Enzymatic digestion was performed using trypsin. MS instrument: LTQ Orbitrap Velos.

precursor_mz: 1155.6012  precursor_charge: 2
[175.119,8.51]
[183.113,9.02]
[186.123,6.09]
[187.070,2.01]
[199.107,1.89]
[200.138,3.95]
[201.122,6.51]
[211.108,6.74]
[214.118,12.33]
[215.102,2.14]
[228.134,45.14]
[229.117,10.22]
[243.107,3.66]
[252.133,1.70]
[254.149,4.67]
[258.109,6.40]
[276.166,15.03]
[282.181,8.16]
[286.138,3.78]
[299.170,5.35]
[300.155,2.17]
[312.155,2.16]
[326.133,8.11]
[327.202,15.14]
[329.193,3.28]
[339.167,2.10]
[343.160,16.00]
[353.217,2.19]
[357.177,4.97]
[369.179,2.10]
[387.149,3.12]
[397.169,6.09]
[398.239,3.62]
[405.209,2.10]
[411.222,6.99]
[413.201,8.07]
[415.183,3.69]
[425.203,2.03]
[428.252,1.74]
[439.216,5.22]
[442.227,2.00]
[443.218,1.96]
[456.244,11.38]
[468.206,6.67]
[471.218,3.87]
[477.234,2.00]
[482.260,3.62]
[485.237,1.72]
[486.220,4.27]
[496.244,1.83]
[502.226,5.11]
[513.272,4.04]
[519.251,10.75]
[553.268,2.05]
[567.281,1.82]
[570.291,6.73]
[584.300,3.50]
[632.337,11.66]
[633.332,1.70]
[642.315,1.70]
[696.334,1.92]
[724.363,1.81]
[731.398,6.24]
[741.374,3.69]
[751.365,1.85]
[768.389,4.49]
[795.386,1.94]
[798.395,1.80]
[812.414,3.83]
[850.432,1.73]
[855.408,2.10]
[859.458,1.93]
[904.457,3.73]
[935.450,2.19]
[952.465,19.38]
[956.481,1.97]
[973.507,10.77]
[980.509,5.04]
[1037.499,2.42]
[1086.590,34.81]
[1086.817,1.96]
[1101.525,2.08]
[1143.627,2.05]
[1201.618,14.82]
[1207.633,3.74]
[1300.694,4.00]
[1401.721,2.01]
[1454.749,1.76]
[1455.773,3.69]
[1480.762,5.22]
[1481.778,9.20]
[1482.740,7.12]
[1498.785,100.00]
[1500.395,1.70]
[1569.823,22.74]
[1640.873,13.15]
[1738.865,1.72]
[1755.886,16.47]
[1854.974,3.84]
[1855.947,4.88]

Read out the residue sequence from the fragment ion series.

Precursor m/z 1155.6012, charge 2+, neutral mass 2309.188 Da.

y series | from C-terminus | start H2O + H+ (19.018):
y1 175.119: +156.101 = R
y2 276.166: +101.047 = T
y3 405.209: +129.043 = E
y4 519.251: +114.042 = N
y5 632.337: +113.086 = L/I
y6 731.398: +99.061 = V
y7 859.458: +128.060 = Q
y8 973.507: +114.049 = N
y9 1086.590: +113.083 = L/I
y10 1201.618: +115.028 = D
y11 1300.694: +99.076 = V
y13 1498.785: +198.091 = a gap that fits P + T (order open)
y14 1569.823: +71.038 = A
y15 1640.873: +71.050 = A
y16 1755.886: +115.013 = D
Difference between MH+ and the last y ion: 554.31 = a stretch that the mass alone does not identify

b fragments, read from the N-terminus, starting with one proton (1.007):
b2 228.134: +227.127 = a gap that fits A + R, or L/I + N, or Q + V (order open)
b3 327.202: +99.068 = V
b4 456.244: +129.042 = E
b(n) 741.374: +285.130 = a gap that fits E + R, or V + W (order open)
b(n) 812.414: +71.040 = A

Between the cleavages of b 456.244 and y 1755.886, by the precursor mass: 99.07 = V

So far the sequence reads (227.127 Da)VEVDAA(198.091 Da)VDLNQVLNETR, with masses in place of the unread parts. Read L as L or I.

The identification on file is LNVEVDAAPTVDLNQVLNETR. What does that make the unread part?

- LN: calculated 227.127, observed 227.127
- PT: calculated 198.100, observed 198.091
The whole peptide comes to 2309.186 Da, against 2309.188 measured.

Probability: 0.99
Peaks accounted for: y13 1498.785 | b2 228.134 | y9 1086.590 | y14 1569.823 | y16 1755.886 | internal NVE 343.160 | b3 327.202 | y2 276.166 | y10 1201.618 | y15 1640.873 | internal NV 214.118 | y5 632.337 | b4 456.244 | y8 973.507 | y4 519.251 | internal VE 229.117 | y13-H2O 13C 1481.778 | internal TV-H2O 183.113 | y1 175.119 | internal PTVD 413.201 | b2-NH3 211.108 | internal TV 201.122 | internal DAA 258.109 | y6 731.398 | internal NV-CO 186.123 | b4-NH3 439.216 | y13-H2O 1480.762 | y4-NH3 502.226 | internal LNE 357.177 | y11 1300.694 | a2 200.138 | internal DLNQ 471.218 | b8 812.414 | internal VDA 286.138 | b7 741.374 | internal EVDA 415.183 | internal NQ 243.107 | internal VD 215.102 | y3 405.209 | internal LNE-H2O 339.167 | y12 1401.721 | internal DA 187.070 | internal NVEV 442.227 | y8-NH3 956.481 | b8-NH3 795.386 | y7 859.458 | internal PT 199.107 | a4 428.252 | y16-NH3 1738.865